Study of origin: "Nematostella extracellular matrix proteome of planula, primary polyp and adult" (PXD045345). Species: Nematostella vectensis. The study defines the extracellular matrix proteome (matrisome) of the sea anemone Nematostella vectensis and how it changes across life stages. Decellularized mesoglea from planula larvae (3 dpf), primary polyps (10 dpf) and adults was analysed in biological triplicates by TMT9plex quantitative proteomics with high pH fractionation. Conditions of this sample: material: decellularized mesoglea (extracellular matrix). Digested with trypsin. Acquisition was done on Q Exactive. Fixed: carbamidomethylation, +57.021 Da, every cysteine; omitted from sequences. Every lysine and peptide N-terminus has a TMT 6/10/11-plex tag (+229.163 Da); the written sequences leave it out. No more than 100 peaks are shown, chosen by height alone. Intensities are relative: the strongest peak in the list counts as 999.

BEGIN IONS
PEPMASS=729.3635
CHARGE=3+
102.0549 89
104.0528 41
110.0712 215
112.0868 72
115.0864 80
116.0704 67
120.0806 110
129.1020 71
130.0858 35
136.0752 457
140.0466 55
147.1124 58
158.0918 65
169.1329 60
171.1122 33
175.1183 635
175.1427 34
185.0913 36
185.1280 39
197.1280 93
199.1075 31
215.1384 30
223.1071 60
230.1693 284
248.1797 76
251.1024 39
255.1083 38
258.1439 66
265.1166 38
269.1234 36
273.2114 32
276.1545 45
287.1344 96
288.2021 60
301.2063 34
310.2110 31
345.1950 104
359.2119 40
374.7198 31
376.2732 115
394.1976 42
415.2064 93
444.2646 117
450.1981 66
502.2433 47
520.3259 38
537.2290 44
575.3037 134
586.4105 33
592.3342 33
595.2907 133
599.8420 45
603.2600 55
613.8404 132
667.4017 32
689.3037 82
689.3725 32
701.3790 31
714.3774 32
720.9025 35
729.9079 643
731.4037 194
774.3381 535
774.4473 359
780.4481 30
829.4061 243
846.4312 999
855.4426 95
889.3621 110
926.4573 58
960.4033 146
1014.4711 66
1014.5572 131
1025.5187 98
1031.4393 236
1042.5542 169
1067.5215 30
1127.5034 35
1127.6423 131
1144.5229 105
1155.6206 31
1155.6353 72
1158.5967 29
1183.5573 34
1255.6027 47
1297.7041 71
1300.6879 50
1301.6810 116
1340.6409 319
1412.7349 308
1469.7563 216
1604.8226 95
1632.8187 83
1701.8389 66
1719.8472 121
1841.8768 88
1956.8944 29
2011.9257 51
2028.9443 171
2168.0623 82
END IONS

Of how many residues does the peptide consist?
17 residues in total.

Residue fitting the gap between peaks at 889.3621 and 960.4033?
The peaks are 71.0412 apart, matching alanine (A) with residue mass 71.0371.

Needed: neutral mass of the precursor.
Take the m/z, subtract 1.00728, multiply what remains by 3, and you get 2185.069 Da.

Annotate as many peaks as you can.
175.1183 y1 +R, 774.3381 y6, 889.3621 y7 +D, 960.4033 y8 +A, 1031.4393 y9 +A, 1144.5229 y10 +I, 1340.6409 y12 +PV, 1841.8768 y16, 345.1950 b1 +D, 444.2646 b2 +V, 575.3037 b3 +M, 731.4037 b4 +R, 846.4312 b5 +D, 1042.5542 b7 +PV, 1155.6353 b8 +I, 613.8404 b9++ +A, 1297.7041 b10 +A, 1412.7349 b11 +D, 1469.7563 b12 +G, 1632.8187 b13 +Y, 1719.8472 b14 +S, 158.0918 y1-NH3, 287.1344 y2-NH3, 450.1981 y3-NH3, 537.2290 y4-NH3, 1127.5034 y10-NH3, 714.3774 b4-NH3, 829.4061 b5-NH3, 415.2064 b5-NH3++, 926.4573 b6-NH3, 1025.5187 b7-NH3, 1701.8389 b14-H2O, 1014.5572 a7, 1127.6423 a8, 1604.8226 a13, 169.1329 internal-PV-CO, 185.1280 internal-IA, 197.1280 internal-PV, 223.1071 internal-YS-CO, 251.1024 internal-YS, 310.2110 internal-PVI, 502.2433 internal-VMRD, 102.0549 immonium E, 104.0528 immonium M, 112.0868 immonium R-NH3, 136.0752 immonium Y, 230.1693 cleaved tag

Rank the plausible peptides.
- DVMRDPVIAADGYSYER | near certain

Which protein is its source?
WD repeat, SAM and U-box domain-containing protein 1 (NEMVEDRAFT_v1g189188, A7SFB4), residues 421 to 437.